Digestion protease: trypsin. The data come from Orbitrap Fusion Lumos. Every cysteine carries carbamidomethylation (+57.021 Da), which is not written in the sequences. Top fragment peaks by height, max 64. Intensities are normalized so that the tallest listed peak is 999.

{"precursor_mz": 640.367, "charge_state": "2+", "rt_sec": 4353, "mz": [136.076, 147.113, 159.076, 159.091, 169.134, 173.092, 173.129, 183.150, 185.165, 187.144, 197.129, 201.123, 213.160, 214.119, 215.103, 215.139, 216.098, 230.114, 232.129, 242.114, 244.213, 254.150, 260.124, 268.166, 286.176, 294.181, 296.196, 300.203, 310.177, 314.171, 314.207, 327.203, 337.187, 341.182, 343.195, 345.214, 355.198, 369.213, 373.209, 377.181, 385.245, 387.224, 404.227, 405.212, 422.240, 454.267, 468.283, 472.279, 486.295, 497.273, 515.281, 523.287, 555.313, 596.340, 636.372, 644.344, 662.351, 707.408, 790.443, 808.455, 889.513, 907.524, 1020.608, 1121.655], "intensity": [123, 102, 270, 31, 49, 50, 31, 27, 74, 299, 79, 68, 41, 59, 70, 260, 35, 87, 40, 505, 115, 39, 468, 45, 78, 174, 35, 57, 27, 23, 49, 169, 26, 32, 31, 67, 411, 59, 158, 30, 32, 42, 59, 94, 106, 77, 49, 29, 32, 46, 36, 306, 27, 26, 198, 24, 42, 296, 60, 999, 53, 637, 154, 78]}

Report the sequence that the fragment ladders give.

The 2+ precursor at m/z 640.367 corresponds to a neutral mass of 1278.719 Da.

Reading the y ions from the C-terminus, with water plus a proton (19.018) as the start:
y1 147.113: +128.095 = K
y2 294.181: +147.068 = F
y3 422.240: +128.059 = Q
y4 523.287: +101.047 = T
y5 636.372: +113.085 = L/I
y6 707.408: +71.036 = A
y7 808.455: +101.047 = T
y8 907.524: +99.069 = V
y9 1020.608: +113.084 = L/I
y10 1121.655: +101.047 = T
MH+ minus the last y ion: 158.07 = perhaps A + S, or G + T (order unknown)

The b ions, taken from the N-terminus, build up from a proton (1.007):
b2 159.076: +158.069 = perhaps A + S, or G + T (order unknown)
b3 260.124: +101.048 = T
b4 373.209: +113.085 = L/I
b5 472.279: +99.070 = V

Partial sequence: <gap 158.069>TLVTALTQFK. Any L could be I.

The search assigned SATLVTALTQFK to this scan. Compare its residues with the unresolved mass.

SA accounts for the 158.069 gap (calc. 158.069).
Whole peptide: calculated 1278.718 Da, measured 1278.719.

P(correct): 0.99
Fragment ions: 147.113 [y1], 159.076 [b2], 173.092 [internal AT], 173.129 [internal VT-28], 185.165 [internal LV-28], 187.144 [internal TL-28], 197.129 [internal TL-18], 201.123 [internal VT], 213.160 [internal LV], 215.139 [internal TL], 230.114 [internal TQ], 232.129 [a3], 242.114 [b3-18], 260.124 [b3], 268.166 [internal ATL-18], 286.176 [internal ATL], 294.181 [y2], 296.196 [internal TLV-18], 314.207 [internal TLV], 343.195 [internal LTQ], 345.214 [a4], 355.198 [b4-18], 373.209 [b4], 377.181 [internal TQF], 385.245 [internal ATLV], 387.224 [internal TALT], 404.227 [y3-18], 405.212 [y3-17], 422.240 [y3], 454.267 [y8^2+], 472.279 [b5], 523.287 [y4], 555.313 [b6-18], 636.372 [y5], 707.408 [y6], 790.443 [y7-18], 808.455 [y7], 889.513 [y8-18], 907.524 [y8], 1020.608 [y9], 1121.655 [y10]